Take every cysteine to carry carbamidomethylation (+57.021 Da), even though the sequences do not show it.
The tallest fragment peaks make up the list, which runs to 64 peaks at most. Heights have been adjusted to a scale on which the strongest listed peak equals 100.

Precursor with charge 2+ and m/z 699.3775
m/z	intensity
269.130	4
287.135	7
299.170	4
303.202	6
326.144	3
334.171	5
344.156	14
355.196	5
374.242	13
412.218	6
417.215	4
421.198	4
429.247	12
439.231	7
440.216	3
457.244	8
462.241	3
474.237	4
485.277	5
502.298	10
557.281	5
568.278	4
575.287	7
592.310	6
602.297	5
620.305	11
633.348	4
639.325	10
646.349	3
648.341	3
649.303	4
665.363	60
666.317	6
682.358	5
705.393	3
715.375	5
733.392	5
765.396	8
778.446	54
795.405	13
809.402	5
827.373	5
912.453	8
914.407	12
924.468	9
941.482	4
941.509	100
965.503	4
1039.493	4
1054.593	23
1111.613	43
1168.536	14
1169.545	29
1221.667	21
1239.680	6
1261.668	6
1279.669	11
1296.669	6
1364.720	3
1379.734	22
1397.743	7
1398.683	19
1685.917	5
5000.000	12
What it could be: {"TGQGLYIYQAGVK": 0.99}
Calculated mass: 1396.7351 Da
Precursor error: +3.8 ppm
Matched intensity: 61%
Measured neutral mass: 1396.740 Da
Residues whose order the peaks leave open: T1-G2, G11-K13
Fragment ions:
287.135  b3
299.170  internal QGL
303.202  y3
326.144  b4-H2O
344.156  b4
374.242  y4
429.247  a5
439.231  b5-H2O
440.216  b5-NH3
457.244  b5
485.277  y5-NH3
502.298  y5
568.278  internal YIYQ
592.310  a6
602.297  b6-H2O
620.305  b6
648.341  y6-NH3
665.363  y6
705.393  a7
715.375  b7-H2O
733.392  b7
778.446  y7
941.509  y8
1054.593  y9
1111.613  y10
1239.680  y11
1279.669  y12-NH3
1397.743  prec

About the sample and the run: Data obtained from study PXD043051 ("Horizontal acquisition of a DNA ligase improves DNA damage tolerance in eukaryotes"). The specimen is from Adineta vaga. Proteins were cut into peptides with trypsin. Instrument: timsTOF Pro.